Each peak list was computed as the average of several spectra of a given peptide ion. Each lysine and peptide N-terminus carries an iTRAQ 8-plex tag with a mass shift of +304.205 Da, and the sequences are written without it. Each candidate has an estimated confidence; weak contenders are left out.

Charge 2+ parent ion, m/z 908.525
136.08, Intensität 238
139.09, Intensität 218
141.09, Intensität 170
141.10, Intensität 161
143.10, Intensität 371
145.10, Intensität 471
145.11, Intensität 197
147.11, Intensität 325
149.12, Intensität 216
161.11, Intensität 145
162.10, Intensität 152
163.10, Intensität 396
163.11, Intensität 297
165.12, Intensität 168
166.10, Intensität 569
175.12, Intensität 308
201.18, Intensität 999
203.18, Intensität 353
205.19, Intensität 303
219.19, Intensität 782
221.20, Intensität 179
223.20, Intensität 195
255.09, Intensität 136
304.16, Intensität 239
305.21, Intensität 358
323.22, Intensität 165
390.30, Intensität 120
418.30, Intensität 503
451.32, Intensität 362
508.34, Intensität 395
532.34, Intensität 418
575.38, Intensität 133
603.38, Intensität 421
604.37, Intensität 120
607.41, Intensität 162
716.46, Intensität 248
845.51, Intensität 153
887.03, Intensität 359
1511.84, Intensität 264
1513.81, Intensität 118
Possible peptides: {"LNAIESNYVGK": "99%"}
Mods: only the fixed ones
Theoretical neutral mass: 1815.0352 Da
Residues the ladder does not order: S6-Y8
Peak annotations:
b1 418.30
b3 603.38
b2 532.34
y2 508.34
y1 451.32
whole tag 305.21
b4 716.46
Imm-Y 136.08
y3 607.41
b5 845.51
a3 575.38
a1 390.30
b3 iso1 604.37

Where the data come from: Sample source (organism): Escherichia coli. Method used for fragmentation: HCD.